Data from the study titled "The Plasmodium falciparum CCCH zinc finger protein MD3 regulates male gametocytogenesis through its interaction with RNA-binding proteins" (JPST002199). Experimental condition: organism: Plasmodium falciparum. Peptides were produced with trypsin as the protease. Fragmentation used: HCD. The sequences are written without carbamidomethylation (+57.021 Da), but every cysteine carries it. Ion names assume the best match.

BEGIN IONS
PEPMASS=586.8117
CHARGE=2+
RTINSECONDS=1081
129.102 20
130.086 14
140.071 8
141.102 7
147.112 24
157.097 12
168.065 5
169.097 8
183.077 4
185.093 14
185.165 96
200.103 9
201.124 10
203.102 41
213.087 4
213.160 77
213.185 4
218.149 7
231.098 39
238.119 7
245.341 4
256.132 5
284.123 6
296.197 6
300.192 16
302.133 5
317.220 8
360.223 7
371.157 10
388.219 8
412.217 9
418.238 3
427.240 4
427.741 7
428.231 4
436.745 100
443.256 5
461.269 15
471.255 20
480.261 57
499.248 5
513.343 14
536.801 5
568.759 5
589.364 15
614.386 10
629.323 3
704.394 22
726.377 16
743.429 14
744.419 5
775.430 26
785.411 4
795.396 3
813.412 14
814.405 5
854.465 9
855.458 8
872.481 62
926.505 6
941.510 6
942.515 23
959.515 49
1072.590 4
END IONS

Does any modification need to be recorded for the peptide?
Modifications to report: none.

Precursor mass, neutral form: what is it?
1171.609 Da, obtained as 2 × (m/z − 1.00728).

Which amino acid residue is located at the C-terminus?
Lysine [K].

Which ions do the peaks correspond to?
147.112 is y1, 218.149 is y2, 317.220 is y3, 513.343 is y5, 614.386 is y6, 743.429 is y7, 942.515 is y9, 231.098 is b2, 302.133 is b3, 129.102 is y1-H2O, 130.086 is y1-NH3, 201.124 is y2-NH3, 300.192 is y3-NH3, 854.465 is y8-NH3, 427.240 is y8-H2O²⁺, 213.087 is b2-H2O, 284.123 is b3-H2O, 203.102 is a2, 296.197 is internal PVV

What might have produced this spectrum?
  TEAQETPVVAK (99%)
Probably co-isolated: VLSPADKTNVK [z=2] - 213.160 is b2, 360.223 is y3, 461.269 is y4, 589.364 is y5, 704.394 is y6, 775.430 is y7, 872.481 is y8, 959.515 is y9, 1072.590 is y10